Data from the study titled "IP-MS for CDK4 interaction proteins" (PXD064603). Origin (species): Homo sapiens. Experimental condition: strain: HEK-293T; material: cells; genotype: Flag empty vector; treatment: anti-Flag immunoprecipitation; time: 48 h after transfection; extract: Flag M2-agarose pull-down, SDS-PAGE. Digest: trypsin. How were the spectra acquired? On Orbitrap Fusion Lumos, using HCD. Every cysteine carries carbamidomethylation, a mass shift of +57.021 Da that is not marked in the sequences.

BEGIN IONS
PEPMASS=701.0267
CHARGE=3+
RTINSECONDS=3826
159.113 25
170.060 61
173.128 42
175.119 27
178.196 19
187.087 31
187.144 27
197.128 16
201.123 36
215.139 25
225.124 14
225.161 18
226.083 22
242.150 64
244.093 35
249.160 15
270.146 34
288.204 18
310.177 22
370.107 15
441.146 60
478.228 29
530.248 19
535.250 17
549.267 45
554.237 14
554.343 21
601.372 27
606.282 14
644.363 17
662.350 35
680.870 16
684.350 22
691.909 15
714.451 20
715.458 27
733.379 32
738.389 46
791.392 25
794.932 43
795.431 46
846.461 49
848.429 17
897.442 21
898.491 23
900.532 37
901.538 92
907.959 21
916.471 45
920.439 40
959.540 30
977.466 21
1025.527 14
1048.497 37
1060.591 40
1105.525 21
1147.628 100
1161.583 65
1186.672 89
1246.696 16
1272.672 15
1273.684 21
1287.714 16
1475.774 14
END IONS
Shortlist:
1. [+27.9949]-LQNELDNVSTLLEEAEKK | low
Fragment ions:
ion	m/z
a2	242.150
b2	270.146
y12++	680.870
y6	733.379
y13++	738.389
y14++	794.932
y14++ 13C	795.431
y7	846.461
y16-NH3++	907.959
y16++	916.471
y8	959.540
y9	1060.591
y10	1147.628
y11	1246.696
y13	1475.774